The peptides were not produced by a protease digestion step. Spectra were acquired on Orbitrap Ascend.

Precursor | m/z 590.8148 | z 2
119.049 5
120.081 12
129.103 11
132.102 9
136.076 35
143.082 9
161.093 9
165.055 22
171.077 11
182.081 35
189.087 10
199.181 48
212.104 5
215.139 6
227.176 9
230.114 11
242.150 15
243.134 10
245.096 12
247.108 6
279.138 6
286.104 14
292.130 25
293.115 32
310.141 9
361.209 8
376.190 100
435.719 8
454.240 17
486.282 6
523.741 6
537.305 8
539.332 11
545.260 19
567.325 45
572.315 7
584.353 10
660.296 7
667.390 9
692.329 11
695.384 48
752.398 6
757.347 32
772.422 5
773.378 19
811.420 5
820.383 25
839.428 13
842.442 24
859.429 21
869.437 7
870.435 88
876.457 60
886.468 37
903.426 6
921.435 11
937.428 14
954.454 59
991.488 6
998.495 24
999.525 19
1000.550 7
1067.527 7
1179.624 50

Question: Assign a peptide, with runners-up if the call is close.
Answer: LLDSSQKNLY
Assignment confidence: 0.99
Close rivals: -

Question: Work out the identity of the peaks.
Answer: 182.081 [y1]; 537.305 [y4]; 752.398 [y6]; 839.428 [y7]; 954.454 [y8]; 227.176 [b2]; 772.422 [b7]; 886.468 [b8]; 937.428 [y8-NH3]; 869.437 [b8-NH3]; 199.181 [a2]; 136.076 [immonium Y]

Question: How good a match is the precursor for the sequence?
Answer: Expected m/z 590.8141; deviation +1.3 ppm.

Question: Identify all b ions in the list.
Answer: b2, b7 and b8.

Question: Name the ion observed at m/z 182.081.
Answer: Peak at m/z 182.081, assigned y1: the last residue (Y), charge 1+.

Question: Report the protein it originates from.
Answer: Zinc finger protein 669 (ZNF669, Q96BR6), residues 106 to 115.